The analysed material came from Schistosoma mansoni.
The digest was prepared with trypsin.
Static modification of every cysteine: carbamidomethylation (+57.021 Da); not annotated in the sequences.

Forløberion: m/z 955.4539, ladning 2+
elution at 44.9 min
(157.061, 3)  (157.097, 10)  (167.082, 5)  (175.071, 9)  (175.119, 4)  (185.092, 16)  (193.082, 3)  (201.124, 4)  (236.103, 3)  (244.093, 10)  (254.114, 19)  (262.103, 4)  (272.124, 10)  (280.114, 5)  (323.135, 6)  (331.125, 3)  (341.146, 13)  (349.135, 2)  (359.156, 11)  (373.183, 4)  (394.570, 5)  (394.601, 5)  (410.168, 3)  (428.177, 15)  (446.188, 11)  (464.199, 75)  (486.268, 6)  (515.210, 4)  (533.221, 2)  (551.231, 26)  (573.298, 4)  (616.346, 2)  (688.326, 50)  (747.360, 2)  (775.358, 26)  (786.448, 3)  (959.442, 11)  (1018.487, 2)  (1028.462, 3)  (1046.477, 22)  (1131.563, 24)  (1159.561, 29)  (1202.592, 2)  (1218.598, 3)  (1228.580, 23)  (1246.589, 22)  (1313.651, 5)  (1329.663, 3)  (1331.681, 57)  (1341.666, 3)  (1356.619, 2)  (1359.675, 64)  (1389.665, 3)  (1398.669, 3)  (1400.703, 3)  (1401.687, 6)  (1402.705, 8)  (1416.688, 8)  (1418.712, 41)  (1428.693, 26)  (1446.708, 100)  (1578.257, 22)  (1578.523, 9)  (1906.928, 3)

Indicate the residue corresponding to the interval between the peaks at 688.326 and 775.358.
Gap: 87.032 | Match: serine (S) | Residue mass: 87.032

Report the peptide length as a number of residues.
The peptide has 19 residues.

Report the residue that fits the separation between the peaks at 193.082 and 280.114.
Peak-to-peak difference 87.032; matches serine (S), residue mass 87.032.

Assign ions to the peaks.
193.082  y2
280.114  y3
464.199  y5
551.231  y6
373.183  b3
486.268  b4
573.298  b5
688.326  b6
775.358  b7
959.442  b9
1046.477  b10
1159.561  b11
1246.589  b12
1359.675  b13
1446.708  b14
175.071  y2-H2O
262.103  y3-H2O
349.135  y4-H2O
446.188  y5-H2O
533.221  y6-H2O
1028.462  b10-H2O
1228.580  b12-H2O
1341.666  b13-H2O
1428.693  b14-H2O
747.360  a7
1018.487  a10
1131.563  a11
1218.598  a12
1331.681  a13
1418.712  a14
157.097  int SP-CO
167.082  int SP-H2O
185.092  int SP
201.124  int LS
254.114  int SPS-H2O
272.124  int SPS
359.156  int SPSS

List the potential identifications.
  RSELSDSPSSLSLSPSSSS: 99%